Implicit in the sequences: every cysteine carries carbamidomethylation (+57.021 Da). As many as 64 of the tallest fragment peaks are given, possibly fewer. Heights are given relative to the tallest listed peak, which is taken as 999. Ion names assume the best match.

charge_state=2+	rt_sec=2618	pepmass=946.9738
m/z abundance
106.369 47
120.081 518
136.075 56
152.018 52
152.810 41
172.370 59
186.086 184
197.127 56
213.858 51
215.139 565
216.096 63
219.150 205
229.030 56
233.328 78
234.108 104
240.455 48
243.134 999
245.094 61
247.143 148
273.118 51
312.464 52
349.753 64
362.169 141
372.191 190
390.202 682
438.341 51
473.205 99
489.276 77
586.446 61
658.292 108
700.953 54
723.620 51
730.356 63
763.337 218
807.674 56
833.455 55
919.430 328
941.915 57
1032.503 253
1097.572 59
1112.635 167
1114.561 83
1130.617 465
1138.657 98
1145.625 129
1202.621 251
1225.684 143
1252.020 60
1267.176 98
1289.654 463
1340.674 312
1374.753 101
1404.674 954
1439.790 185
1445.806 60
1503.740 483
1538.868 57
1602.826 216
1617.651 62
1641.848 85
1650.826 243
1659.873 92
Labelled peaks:
234.108  y2
763.337  y7
919.430  y8
1032.503  y9
1202.621  y11
1289.654  y12
1404.674  y13
1503.740  y14
1650.826  y15
243.134  b2
390.202  b3
489.276  b4
1130.617  b10
1602.826  b14
1659.873  b15
216.096  y2-H2O
273.118  y3-H2O
1340.674  y13-CH4SO
372.191  b3-H2O
1641.848  b15-H2O
215.139  a2
186.086  int(GQ)
219.150  int(FV-CO)
245.094  int(PM(+15.99))
247.143  int(FV)
362.169  int(FVD)
473.205  int(PM(+15.99)VE)
120.081  immonium F
Proposed sequence: ELFVDSGLLRPM(+15.99)VEGQS (prob. 99%)
Bonds covered: 10 of 16
Species: Homo sapiens
Precursor neutral mass: 1891.933 Da
Order not fixed by the main ion series: E1-L2, G7-L8, P11-E14, Q16-S17

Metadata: Taxon: Homo sapiens. Fragmentation | HCD.